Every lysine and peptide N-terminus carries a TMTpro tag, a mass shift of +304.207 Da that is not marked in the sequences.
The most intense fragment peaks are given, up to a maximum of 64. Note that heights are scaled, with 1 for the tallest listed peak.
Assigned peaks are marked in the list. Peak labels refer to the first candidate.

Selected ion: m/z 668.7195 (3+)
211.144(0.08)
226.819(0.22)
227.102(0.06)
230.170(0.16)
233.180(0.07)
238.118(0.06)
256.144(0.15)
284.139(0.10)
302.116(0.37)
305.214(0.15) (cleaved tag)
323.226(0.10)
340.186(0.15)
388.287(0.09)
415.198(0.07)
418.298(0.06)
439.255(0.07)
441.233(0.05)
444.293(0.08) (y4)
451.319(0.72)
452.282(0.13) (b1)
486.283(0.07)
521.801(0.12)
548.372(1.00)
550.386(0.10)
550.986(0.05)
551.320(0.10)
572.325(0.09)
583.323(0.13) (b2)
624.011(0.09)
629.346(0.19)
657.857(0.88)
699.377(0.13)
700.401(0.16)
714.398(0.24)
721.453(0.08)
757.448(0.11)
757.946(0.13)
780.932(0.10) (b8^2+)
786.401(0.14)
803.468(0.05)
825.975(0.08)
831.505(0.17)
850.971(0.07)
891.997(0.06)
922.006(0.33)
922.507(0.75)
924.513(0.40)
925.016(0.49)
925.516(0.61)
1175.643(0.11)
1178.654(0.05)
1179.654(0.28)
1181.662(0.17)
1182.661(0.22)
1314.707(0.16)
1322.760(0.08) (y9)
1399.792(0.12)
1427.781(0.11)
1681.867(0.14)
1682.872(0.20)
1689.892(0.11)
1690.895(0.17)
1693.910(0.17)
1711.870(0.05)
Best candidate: FMVSTEKEVLGR (90%)
Formula: C77[13C]14H152N18[15N]4O25S | Error: -0.2 ppm | Explained intensity: 6% | Bond coverage: 4 of 11 | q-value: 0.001 | Source protein: Outer membrane protein beta-barrel domain-containing protein (Bd0100, Q6MRI0) | Position in protein: 215-226 | Species: Bdellovibrio bacteriovorus

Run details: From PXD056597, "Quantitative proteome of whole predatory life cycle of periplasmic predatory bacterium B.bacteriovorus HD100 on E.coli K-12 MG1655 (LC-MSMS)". In terms of species, the sample is from Bdellovibrio bacteriovorus HD100. Conditions of this sample: strain: HD100 and K-12 MG1655; material: cell pellet; genotype: wild type; medium: Ca/HEPES buffer. The sample was digested using trypsin. MS used: Orbitrap Fusion Lumos.